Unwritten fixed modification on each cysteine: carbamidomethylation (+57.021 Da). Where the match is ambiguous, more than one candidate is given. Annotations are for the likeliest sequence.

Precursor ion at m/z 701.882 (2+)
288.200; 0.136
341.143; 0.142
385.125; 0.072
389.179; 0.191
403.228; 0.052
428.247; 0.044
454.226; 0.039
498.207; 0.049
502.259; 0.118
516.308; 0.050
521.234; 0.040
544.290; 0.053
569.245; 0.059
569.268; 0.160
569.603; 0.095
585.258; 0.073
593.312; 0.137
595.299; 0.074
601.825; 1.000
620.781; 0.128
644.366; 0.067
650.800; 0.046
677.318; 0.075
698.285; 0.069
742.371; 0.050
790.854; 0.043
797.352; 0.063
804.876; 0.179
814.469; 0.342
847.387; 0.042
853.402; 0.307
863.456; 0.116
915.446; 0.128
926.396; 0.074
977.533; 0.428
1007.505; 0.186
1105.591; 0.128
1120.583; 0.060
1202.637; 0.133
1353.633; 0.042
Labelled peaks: y2 +IR at 288.200; y3 +D at 403.228; y4 +L at 516.308; y5 +Q at 644.366; y7 +LG at 814.469; y8 +Y at 977.533; y9 +Q at 1105.591; y10 +P at 1202.637; y10^2 at 601.825; y9-H2O^2 at 544.290; y10-NH3^2 at 593.312; b7-NH3 at 742.371; internal PQY at 389.179; internal IPQY at 502.259
Peptide candidates:
* SIPQYLGQLDIR: very high
Modified residues: none; Molecular formula: C63H103N17O19; Calculated mass: 1401.7616 Da; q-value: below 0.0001; Residues whose order the peaks leave open: S1-I2, L6-G7, I11-R12

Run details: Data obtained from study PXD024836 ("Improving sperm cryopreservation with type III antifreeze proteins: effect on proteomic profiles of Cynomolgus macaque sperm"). Sample conditions: organism: Macaca fascicularis; material: sperm. Proteolytic enzyme: trypsin. For these measurements the instrument was timsTOF Pro.